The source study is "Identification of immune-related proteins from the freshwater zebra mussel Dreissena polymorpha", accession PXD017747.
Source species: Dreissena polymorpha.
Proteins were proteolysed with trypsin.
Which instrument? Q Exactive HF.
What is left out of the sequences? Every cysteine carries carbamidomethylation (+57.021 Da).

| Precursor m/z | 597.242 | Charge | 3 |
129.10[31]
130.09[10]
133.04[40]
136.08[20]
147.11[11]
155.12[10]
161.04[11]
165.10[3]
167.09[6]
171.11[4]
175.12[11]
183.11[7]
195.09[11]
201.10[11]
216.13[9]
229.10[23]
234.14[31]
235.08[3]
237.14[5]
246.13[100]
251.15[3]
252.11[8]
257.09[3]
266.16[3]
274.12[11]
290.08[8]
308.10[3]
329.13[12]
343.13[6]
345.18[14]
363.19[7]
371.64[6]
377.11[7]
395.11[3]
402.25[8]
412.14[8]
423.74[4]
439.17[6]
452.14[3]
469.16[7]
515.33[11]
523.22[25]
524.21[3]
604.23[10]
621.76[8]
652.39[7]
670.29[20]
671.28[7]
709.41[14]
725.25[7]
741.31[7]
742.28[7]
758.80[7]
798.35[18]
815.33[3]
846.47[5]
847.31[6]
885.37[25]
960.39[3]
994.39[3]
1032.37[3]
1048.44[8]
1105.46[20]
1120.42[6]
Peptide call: CLCNHGYSGAFCESK
Probability correct: 0.99
Close rivals: none
Modifications: only the fixed ones | Bonds covered: 12 of 14 | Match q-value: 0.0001 | Precursor neutral mass: 1788.704 Da
Fragment annotation:
mz,ion
129.10,y1-H2O
130.09,y1-NH3
133.04,a1
136.08,immonium Y
147.11,y1
167.09,internal-HG-CO
195.09,internal-HG
216.13,y2-H2O
234.14,y2
246.13,a2
252.11,internal-NH
274.12,b2
290.08,internal-CE
308.10,internal-FC
343.13,b5(2+)
345.18,y3-H2O
363.19,y3
371.64,b6(2+)
377.11,internal-CES
412.14,internal-CNH
469.16,internal-CNHG
523.22,y4
621.76,y11(2+)
670.29,y5
725.25,b6-NH3
742.28,b6
758.80,y13(2+)
798.35,y7
815.33,y14(2+)
885.37,y8
1032.37,b9-NH3
1048.44,y9
1105.46,y10
1120.42,b10